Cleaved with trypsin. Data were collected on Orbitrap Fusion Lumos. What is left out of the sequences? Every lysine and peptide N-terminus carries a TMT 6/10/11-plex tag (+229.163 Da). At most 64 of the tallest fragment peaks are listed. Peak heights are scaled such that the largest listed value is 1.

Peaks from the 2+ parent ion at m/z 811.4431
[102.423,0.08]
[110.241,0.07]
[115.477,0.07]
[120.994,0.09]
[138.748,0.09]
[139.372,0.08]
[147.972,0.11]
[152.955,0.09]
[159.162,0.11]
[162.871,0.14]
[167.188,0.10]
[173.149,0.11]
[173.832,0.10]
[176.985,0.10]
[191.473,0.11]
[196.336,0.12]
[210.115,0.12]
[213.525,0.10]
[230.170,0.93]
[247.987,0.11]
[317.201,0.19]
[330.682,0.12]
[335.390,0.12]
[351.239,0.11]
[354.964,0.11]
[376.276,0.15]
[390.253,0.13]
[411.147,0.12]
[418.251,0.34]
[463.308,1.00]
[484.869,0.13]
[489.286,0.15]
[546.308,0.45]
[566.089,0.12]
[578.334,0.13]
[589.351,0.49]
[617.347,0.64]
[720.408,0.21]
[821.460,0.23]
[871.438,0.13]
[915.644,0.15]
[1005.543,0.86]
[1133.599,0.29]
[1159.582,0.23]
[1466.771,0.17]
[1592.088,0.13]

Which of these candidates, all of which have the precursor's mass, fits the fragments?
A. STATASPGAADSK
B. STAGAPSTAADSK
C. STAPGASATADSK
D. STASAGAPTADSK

STAGAPSTAADSK, option B.

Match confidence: firm, 99%
Annotated peaks: 230.17 -> tag ion, 317.20 -> b1, 376.28 -> y1, 390.25 -> a2, 418.25 -> b2, 463.31 -> y2, 489.29 -> b3, 546.31 -> b4, 578.33 -> y3, 589.35 -> a5, 617.35 -> b5, 720.41 -> y5, 821.46 -> y6, 1005.54 -> y8, 1133.60 -> y10, 1159.58 -> b11